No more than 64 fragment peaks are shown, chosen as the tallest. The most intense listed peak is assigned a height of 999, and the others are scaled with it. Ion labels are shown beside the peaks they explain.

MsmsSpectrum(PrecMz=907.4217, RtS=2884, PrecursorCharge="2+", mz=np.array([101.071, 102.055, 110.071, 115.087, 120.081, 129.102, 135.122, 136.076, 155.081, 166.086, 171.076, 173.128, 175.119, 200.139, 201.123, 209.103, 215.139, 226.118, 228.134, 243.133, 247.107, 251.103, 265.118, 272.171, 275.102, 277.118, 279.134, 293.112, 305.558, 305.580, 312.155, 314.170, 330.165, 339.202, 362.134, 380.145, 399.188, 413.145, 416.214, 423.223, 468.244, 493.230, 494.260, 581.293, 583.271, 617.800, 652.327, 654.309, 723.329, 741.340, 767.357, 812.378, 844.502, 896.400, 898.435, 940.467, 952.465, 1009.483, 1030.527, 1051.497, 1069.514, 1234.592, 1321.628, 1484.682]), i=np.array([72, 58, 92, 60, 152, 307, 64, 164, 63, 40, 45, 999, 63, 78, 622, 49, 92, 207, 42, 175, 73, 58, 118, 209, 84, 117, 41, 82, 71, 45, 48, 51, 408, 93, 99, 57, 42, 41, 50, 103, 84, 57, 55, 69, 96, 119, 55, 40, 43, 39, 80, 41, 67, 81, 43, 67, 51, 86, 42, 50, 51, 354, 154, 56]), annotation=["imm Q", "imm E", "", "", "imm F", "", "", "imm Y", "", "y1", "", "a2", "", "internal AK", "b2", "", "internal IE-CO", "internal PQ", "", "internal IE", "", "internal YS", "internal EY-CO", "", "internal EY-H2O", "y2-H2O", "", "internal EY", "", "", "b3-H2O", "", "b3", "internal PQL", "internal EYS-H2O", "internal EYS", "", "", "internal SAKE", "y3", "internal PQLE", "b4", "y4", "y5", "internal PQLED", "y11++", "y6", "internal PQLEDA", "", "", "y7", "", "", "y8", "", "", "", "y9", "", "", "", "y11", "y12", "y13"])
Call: SIEYSPQLEDASAKEF 0.90
Chemical formula: C80H120N18O30
Source protein: Basement membrane-specific heparan sulfate proteoglycan core protein (Hspg2, Q05793)
Protein positions: 93-108
Observed mass: 1812.829 Da
Specificity: one end was not made by the enzyme
Order not fixed by the main ion series: S1-I2, P6-Q7, K14-E15

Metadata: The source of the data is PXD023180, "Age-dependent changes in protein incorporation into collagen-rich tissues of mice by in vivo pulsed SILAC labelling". Sample origin: Mus musculus. Sample conditions: treatment: pulsed SILAC heavy lysine diet. The peptides result from digestion with trypsin. Ion dissociation was performed by HCD.